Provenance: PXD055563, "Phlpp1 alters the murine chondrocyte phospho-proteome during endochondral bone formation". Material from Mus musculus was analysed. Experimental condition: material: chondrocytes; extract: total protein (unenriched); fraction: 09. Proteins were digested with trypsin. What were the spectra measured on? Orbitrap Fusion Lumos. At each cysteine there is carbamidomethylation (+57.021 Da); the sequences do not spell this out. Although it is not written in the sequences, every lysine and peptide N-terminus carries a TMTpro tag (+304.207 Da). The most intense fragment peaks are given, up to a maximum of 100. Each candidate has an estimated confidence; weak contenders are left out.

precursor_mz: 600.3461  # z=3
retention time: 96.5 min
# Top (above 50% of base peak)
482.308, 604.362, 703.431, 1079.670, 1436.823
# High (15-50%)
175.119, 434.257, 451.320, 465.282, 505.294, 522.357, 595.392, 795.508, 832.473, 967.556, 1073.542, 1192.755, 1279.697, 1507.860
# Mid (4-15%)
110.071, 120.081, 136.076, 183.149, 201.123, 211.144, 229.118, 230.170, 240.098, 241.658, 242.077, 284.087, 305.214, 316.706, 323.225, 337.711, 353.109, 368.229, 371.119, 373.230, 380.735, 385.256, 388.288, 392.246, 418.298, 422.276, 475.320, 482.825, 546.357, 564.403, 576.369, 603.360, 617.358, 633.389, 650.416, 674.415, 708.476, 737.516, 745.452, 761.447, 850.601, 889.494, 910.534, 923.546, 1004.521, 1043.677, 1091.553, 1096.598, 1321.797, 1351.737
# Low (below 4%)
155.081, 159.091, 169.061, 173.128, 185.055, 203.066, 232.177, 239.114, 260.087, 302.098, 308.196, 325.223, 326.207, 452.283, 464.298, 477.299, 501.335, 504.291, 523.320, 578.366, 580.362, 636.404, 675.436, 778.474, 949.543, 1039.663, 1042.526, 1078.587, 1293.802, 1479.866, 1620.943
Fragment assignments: 173.13 is SI-CO internal, 175.12 is y1, 183.15 is LP-CO internal, 185.06 is DS-H2O internal, 201.12 is SI internal, 203.07 is DS internal, 211.14 is LP internal, 229.12 is VE internal, 241.66 is y4(2+), 242.08 is GDS-H2O internal, 260.09 is GDS internal, 284.09 is EGD-H2O internal, 302.10 is EGD internal, 305.21 is intact tag, 308.20 is LPP internal, 368.23 is y3-NH3, 385.26 is y3, 434.26 is b1, 464.30 is y4-H2O, 465.28 is y4-NH3, 477.30 is a2, 482.31 is y4, 505.29 is b2, 576.37 is a3, 578.37 is y5-NH3, 595.39 is y5, 604.36 is b3, 675.44 is a4, 703.43 is b4, 708.48 is y6, 795.51 is y7, 832.47 is b5, 889.49 is b6, 910.53 is y8, 949.54 is y9-H2O, 967.56 is y9, 1004.52 is b7, 1073.54 is b8-H2O, 1078.59 is y10-H2O, 1091.55 is b8, 1096.60 is y10
Proposed peptides:
1. EAVVEGDSILPPLR | 99%
Elemental formula: C74[13C]7H136N18[15N]2O25
Calculated mass: 1798.0161 Da
Precursor error: +0.2 ppm
Matched intensity: 54%
Cleavages seen: 12 of 13
Source protein: Zinc finger CCCH-type with G patch domain-containing protein (Zgpat, Q8VDM1)
Location: 256-269
Protein's organism: Mus musculus
Neutral mass: 1798.016 Da
Residues whose order the peaks leave open: P12-L13